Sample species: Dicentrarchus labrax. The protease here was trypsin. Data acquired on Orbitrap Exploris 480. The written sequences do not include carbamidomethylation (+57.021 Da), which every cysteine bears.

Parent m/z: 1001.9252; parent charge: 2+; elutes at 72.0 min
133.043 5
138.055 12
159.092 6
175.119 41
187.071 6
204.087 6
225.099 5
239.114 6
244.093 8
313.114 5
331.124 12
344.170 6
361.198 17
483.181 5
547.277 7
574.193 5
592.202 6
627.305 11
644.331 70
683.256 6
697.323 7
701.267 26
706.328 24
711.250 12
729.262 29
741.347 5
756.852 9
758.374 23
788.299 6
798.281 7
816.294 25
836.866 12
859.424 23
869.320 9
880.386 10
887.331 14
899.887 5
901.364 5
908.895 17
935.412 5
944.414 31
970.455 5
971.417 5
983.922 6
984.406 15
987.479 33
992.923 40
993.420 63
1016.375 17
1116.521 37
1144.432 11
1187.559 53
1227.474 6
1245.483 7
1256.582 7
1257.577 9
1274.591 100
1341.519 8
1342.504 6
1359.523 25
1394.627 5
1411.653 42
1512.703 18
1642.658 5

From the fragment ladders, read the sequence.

The precursor at m/z 1001.9252 with charge 2+ has a neutral mass of 2001.836 Da.

y series, reading in from the C-terminus, initial value water plus a proton (19.018):
y1 175.119: +156.101 = R
y2 361.198: +186.079 = W
y3 547.277: +186.079 = W
y4 644.331: +97.054 = P
y5 758.374: +114.043 = N
y6 859.424: +101.050 = T
y7 987.479: +128.055 = Q
y8 1116.521: +129.042 = E
y9 1187.559: +71.038 = A
y10 1274.591: +87.032 = S
y11 1411.653: +137.062 = H
y12 1512.703: +101.050 = T
Step from the final y ion to the whole peptide (MH+): 490.14 = an unread stretch

b fragments, read from the N-terminus, starting with one proton (1.007):
b 187.071: +186.064 = a gap consistent with W, or A + D, or E + G
b 244.093: +57.022 = G
b 331.124: +87.031 = S
b 592.202: +261.078 = a gap consistent with C(+57.02) + T, or M(+15.99) + N
b 729.262: +137.060 = H
b 816.294: +87.032 = S
b 887.331: +71.037 = A
b 1016.375: +129.044 = E
b 1144.432: +128.057 = Q
b 1245.483: +101.051 = T
b 1359.523: +114.040 = N
b 1642.658: +283.135 = a gap consistent with P + W
Remainder from the last b ion to MH+ minus water: 342.17 = a gap consistent with R + W

Between the cleavages of b 331.124 and y 1512.703, by the precursor mass: 160.02 = C(+57.02)

Combined: <gap 186.064>GSCTHSAEQTNPWWR. These steps give only the mass of each gap.

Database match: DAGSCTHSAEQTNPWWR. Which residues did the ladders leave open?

DA accounts for the 186.064 gap (calc. 186.064).
Calculated mass 2001.839 Da; observed 2001.836 Da.

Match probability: 0.99
Peak annotations: 1274.591 = y10, 644.331 = y4, 993.420 = p-NH3(2+), 1187.559 = y9, 1411.653 = y11, 175.119 = y1, 992.923 = p-H2O(2+), 1116.521 = y8, 987.479 = y7, 944.414 = y16(2+), 729.262 = b7, 701.267 = a7, 816.294 = b8, 1359.523 = b13, 706.328 = y11(2+), 758.374 = y5, 859.424 = y6, 1512.703 = y12, 361.198 = y2, 908.895 = y15(2+), 1016.375 = b10, 887.331 = b9, 836.866 = y13(2+), 711.250 = b7-H2O, 331.124 = b4, 627.305 = y4-NH3, 1144.432 = b11, 880.386 = y14(2+), 756.852 = y12(2+), 1257.577 = y10-H2O isotope, 869.320 = b9-H2O, 244.093 = b3, 1341.519 = b13-H2O, 798.281 = b8-H2O, 697.323 = y11-H2O(2+), 1245.483 = b12, 1256.582 = y10-H2O, 547.277 = y3, 1342.504 = b13-NH3, 592.202 = b6, 187.071 = b2, 159.092 = imm. W, 344.170 = y2-NH3, 1227.474 = b12-H2O, 239.114 = internal-TH, 788.299 = a8, 313.114 = b4-H2O, 899.887 = y15-H2O(2+), 1642.658 = b15, 133.043 = imm. C(cam), 935.412 = y16-H2O(2+), 574.193 = b6-H2O, 970.455 = y7-NH3, 225.099 = internal-HS, 741.347 = y5-NH3, 1394.627 = y11-NH3